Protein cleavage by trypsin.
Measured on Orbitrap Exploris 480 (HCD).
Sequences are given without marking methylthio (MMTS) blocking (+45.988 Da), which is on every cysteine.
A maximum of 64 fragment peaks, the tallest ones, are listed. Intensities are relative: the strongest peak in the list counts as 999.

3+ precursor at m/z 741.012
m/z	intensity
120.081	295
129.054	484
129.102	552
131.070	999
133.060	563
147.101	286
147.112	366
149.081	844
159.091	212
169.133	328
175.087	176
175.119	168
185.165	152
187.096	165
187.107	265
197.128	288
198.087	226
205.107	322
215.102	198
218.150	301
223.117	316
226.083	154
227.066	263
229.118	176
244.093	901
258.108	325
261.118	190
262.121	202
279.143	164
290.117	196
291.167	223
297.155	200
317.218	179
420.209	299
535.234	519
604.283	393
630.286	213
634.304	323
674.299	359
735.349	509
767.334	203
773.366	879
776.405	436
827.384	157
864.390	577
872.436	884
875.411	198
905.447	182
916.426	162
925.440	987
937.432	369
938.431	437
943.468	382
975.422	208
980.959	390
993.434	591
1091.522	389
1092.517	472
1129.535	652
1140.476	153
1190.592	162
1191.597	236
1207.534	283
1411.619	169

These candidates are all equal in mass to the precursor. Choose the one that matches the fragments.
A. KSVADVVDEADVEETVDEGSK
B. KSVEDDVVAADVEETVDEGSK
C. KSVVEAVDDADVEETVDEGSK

B, that is, KSVEDDVVAADVEETVDEGSK.

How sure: 99%
Peak assignments: y(1) = 147.112, y(3) = 291.167, y(4) = 420.209, y(5) = 535.234, y(6) = 634.304, y(7) = 735.349, y(8) = 864.390, y(9) = 993.434, y(10) = 1092.517, y(11) = 1207.534, b(6) = 674.299, b(7) = 773.366, b(8) = 872.436, b(9) = 943.468, b(11) = 1129.535, y(1)-H2O = 129.102, y(9)-H2O = 975.422, AAD internal = 258.108